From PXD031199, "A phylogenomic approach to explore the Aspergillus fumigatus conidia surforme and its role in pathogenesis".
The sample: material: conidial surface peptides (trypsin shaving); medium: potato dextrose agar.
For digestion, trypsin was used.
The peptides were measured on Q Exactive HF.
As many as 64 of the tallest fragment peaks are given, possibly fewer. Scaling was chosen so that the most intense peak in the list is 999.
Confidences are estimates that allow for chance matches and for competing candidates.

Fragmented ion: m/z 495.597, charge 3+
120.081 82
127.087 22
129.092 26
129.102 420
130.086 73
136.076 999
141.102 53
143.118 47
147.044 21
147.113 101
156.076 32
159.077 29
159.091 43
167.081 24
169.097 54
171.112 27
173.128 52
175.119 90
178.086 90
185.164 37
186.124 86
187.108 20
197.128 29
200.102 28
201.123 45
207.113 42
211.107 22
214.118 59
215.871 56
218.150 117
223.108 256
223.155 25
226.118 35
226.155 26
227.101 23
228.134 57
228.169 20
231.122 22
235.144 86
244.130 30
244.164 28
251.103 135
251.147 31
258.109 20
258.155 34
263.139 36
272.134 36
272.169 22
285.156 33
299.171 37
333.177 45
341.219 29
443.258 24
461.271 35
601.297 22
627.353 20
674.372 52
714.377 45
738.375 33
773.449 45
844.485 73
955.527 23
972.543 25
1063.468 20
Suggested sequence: YSYVQAVNVKDAK
Estimated probability: 99%
Alternative assignments: -
Mods: none; Calculated mass: 1483.7671 Da; Explained intensity: 70%; Backbone bonds with an ion: 9 of 12; Neutral mass: 1483.769 Da; Order taken from the database: Y1-S2, Y3-V4, N8-V9
Fragment annotation:
120.081 82 n/a
127.087 22 n/a
129.092 26 n/a
129.102 420 y1-H2O
130.086 73 y1-NH3
136.076 999 immonium Y
141.102 53 n/a
143.118 47 internal AV-CO
147.044 21 n/a
147.113 101 y1
156.076 32 n/a
159.077 29 n/a
159.091 43 n/a
167.081 24 n/a
169.097 54 n/a
171.112 27 internal AV
173.128 52 n/a
175.119 90 n/a
178.086 90 n/a
185.164 37 n/a
186.124 86 internal VN-CO
187.108 20 n/a
197.128 29 n/a
200.102 28 internal QA
201.123 45 y2-NH3
207.113 42 n/a
211.107 22 n/a
214.118 59 internal VN
215.871 56 n/a
218.150 117 y2
223.108 256 a2
223.155 25 n/a
226.118 35 n/a
226.155 26 n/a
227.101 23 n/a
228.134 57 internal VQ
228.169 20 internal VK
231.122 22 n/a
235.144 86 internal YV-CO
244.130 30 internal KD
244.164 28 n/a
251.103 135 b2
251.147 31 n/a
258.109 20 n/a
258.155 34 n/a
263.139 36 internal YV
272.134 36 n/a
272.169 22 n/a
285.156 33 internal AVN
299.171 37 internal VQA
333.177 45 y3
341.219 29 n/a
443.258 24 y4-H2O
461.271 35 y4
601.297 22 n/a
627.353 20 n/a
674.372 52 y6
714.377 45 n/a
738.375 33 n/a
773.449 45 y7
844.485 73 y8
955.527 23 y9-NH3
972.543 25 y9
1063.468 20 n/a